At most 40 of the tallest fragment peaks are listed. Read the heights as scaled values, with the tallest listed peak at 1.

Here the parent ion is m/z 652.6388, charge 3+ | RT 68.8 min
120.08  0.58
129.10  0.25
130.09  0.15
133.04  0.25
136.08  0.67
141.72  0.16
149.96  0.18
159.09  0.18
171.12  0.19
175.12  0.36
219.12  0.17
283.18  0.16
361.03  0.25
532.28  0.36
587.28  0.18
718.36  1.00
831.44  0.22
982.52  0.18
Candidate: IGTSSTDTTC(cam)TIWDIER, good, 90%
Theoretical neutral mass: 1954.8942 Da
Error: +0.2 ppm
Intensity explained: 47%
Backbone bonds with an ion: 5 of 16
Protein's organism: Arabidopsis thaliana
Order not shown by the fragments: I1-G2, T3-T11, D14-E16
Ion assignments:
Imm-C(cam): 133.04
Imm-W: 159.09
b2: 171.12
y1: 175.12
y4: 532.28
y5: 718.36
y6: 831.44

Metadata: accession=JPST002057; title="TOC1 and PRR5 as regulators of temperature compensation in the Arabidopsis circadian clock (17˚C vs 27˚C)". The biological material was derived from Arabidopsis thaliana. Peptides were generated by digestion with trypsin. Measured on Orbitrap Exploris 480 (HCD).